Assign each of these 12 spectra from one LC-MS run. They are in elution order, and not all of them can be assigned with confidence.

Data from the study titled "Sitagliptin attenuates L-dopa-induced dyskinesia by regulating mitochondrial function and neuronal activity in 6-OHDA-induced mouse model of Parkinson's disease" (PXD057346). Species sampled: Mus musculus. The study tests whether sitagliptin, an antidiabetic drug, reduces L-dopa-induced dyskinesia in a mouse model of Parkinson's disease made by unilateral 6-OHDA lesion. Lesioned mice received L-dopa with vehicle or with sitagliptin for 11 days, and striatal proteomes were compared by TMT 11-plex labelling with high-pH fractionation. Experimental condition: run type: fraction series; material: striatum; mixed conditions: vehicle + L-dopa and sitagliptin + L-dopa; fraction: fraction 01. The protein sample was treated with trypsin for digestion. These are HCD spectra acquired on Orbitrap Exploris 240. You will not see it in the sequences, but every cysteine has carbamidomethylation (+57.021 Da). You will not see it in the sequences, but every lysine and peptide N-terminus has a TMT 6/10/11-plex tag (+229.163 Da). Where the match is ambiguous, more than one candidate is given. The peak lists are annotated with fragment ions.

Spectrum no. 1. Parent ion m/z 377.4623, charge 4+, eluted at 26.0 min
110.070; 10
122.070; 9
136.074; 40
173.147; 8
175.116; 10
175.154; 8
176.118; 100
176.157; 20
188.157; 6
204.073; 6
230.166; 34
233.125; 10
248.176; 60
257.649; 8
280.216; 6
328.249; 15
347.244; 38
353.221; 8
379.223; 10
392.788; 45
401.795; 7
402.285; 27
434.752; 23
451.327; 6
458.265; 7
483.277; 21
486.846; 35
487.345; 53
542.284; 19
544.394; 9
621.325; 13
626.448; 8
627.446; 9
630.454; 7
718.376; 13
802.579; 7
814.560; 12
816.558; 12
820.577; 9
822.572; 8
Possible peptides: no reliable match
Neutral mass: 1505.820 Da

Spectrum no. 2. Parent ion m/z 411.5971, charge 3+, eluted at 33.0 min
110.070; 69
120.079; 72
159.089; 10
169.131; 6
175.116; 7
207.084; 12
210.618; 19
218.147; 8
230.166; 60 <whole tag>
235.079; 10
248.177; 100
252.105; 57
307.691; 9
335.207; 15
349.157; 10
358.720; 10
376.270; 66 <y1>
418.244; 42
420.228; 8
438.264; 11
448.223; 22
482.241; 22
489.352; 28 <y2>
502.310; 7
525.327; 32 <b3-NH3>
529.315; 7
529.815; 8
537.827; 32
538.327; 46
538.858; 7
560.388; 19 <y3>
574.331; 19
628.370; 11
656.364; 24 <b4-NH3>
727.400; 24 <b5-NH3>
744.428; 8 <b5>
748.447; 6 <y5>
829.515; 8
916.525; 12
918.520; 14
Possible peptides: {"VRGMAIK": "80%"}
Neutral mass: 1231.769 Da

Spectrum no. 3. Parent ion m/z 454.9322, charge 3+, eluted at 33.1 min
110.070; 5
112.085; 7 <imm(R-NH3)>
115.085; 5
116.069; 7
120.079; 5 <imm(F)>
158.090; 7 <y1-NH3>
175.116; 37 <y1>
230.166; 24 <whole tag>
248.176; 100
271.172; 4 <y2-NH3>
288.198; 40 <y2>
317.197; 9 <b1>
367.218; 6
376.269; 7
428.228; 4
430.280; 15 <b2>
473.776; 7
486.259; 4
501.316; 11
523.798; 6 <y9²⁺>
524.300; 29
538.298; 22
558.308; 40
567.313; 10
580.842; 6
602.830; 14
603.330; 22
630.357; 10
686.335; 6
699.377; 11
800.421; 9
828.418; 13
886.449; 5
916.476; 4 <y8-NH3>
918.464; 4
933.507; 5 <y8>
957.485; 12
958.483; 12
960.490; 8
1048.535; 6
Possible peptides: {"SLQEFAAVLR": "35%"}
Neutral mass: 1361.775 Da

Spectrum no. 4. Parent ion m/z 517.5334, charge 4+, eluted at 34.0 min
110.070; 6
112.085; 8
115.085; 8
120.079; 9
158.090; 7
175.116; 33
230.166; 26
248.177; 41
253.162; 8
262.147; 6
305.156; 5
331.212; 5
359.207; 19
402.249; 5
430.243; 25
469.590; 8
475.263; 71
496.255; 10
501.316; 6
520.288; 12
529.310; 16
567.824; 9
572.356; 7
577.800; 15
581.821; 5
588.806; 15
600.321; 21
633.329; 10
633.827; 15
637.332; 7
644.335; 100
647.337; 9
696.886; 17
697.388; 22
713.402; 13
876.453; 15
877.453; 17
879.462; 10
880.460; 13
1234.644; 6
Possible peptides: unknown
Neutral mass: 2066.104 Da

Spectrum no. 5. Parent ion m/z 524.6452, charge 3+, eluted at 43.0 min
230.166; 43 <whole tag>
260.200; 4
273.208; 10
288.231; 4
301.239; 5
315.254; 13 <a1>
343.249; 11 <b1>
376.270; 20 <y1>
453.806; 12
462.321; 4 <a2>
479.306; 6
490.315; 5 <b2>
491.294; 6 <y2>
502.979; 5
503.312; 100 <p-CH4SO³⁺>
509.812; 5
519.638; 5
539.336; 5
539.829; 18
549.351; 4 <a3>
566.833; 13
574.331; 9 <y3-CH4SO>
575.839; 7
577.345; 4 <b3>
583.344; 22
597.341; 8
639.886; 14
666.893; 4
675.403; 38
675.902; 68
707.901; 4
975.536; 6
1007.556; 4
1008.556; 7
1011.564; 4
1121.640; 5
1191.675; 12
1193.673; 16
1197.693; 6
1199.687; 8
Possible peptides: {"IFSKM[Oxidation]DK": "75%"}
Neutral mass: 1570.914 Da

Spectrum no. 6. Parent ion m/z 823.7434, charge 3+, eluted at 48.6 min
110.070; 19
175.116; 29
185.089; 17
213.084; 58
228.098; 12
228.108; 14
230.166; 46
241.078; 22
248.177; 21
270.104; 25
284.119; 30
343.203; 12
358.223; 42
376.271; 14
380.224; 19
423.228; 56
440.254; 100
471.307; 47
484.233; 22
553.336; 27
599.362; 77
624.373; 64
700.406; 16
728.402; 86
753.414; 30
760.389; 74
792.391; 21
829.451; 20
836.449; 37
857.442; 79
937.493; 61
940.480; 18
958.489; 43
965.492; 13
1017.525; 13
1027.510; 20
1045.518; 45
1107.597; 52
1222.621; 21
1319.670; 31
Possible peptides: no peptide assigned
Neutral mass: 2468.208 Da

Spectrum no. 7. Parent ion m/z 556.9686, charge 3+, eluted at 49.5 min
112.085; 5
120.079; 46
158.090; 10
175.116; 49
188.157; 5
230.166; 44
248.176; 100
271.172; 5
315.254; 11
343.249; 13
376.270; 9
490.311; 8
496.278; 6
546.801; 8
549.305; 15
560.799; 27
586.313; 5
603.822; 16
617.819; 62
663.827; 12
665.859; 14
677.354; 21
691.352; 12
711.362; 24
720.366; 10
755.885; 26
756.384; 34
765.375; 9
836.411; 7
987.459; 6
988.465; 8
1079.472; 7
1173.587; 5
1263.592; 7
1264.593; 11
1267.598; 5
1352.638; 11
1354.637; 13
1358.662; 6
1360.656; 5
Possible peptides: unknown
Neutral mass: 1667.884 Da

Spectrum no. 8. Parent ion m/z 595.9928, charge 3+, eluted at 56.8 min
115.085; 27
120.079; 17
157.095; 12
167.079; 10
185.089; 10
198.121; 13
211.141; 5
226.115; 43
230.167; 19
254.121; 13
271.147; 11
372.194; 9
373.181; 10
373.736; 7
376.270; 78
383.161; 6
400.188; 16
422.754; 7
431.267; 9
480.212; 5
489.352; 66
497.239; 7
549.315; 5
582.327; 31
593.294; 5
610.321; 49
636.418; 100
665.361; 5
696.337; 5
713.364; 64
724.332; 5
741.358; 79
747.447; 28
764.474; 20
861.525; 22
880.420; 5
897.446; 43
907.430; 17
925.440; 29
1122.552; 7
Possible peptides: no peptide assigned
Neutral mass: 1784.957 Da

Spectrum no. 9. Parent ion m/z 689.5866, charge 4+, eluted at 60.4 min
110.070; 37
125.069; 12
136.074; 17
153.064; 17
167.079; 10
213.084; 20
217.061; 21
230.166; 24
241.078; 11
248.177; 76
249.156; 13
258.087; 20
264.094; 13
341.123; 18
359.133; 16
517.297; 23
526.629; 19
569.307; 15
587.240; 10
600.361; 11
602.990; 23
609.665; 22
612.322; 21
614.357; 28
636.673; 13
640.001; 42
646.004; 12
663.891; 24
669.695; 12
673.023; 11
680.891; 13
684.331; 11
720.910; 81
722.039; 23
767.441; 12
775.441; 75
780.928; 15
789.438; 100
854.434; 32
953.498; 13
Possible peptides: not identified
Neutral mass: 2754.317 Da

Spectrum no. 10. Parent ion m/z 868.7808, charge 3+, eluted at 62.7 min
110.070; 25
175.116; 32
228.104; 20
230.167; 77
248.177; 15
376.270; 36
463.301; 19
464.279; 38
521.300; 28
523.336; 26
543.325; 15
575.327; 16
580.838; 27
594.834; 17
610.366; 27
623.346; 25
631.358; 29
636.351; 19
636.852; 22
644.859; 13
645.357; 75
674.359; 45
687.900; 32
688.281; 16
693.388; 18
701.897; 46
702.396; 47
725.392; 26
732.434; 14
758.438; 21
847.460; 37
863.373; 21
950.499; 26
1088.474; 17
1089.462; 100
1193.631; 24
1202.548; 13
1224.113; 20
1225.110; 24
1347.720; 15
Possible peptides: no confident match
Neutral mass: 2603.321 Da

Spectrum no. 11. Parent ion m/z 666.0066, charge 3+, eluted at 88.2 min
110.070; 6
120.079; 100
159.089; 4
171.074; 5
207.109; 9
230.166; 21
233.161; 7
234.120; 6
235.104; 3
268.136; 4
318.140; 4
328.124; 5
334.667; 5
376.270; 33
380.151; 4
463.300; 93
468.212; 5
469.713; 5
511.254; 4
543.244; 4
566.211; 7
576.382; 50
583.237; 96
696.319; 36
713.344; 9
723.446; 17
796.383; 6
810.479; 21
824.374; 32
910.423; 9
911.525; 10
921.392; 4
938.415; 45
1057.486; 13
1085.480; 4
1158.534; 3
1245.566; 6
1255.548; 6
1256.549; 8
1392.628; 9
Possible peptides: no confident match
Neutral mass: 1994.998 Da

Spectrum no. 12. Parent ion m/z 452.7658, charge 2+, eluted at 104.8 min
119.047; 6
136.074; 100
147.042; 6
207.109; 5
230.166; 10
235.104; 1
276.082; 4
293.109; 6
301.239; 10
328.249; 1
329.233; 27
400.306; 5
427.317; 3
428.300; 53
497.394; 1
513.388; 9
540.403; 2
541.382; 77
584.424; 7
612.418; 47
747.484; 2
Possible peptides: no confident match
Neutral mass: 903.517 Da